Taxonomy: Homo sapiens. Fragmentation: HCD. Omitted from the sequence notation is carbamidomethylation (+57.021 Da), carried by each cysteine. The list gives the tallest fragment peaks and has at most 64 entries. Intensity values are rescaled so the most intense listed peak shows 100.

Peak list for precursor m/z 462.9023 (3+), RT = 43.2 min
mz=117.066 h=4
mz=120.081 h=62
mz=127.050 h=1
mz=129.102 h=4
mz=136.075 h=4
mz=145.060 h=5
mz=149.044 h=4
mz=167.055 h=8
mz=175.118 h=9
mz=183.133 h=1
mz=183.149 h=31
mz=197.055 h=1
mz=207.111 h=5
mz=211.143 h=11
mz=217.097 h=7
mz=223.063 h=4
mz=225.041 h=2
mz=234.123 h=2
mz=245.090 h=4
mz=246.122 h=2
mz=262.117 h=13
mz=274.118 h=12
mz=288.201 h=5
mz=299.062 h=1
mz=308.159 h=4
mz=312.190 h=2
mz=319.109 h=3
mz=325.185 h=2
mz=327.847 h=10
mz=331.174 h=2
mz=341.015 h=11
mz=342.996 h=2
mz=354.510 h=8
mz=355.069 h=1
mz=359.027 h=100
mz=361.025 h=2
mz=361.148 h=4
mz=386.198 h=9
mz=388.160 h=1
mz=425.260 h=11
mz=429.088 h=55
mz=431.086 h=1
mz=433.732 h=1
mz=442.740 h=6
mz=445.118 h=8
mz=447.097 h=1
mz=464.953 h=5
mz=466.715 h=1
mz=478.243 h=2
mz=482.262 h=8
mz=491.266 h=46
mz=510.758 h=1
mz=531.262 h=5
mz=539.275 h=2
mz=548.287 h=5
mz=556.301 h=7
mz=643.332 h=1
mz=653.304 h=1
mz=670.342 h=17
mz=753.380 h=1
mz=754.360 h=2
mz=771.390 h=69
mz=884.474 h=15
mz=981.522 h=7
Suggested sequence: GSFNPITNMHLR
Reliability: 0.99
Modified residues: none | Error: -1.7 ppm | Intensity explained: 57% | Bonds covered: 10 of 11
Explained peaks:
y6+	771.390
Imm-F	120.081
y8++	491.266
internal PI-CO	183.149
y5+	670.342
y7+	884.474
internal FN	262.117
b3-H2O+	274.118
internal PI	211.143
y3+	425.260
y1+	175.118
y6++	386.198
y8-H2O++	482.262
y8+	981.522
y4+	556.301
y7++	442.740
y2+	288.201
y9++	548.287
b2+	145.060
a2+	117.066
internal NPI	325.185
y4-NH3+	539.275
y6-NH3+	754.360
internal PIT	312.190
internal FN-CO	234.123
b2-H2O+	127.050
b4-H2O+	388.160
y6-H2O+	753.380
y7-H2O++	433.732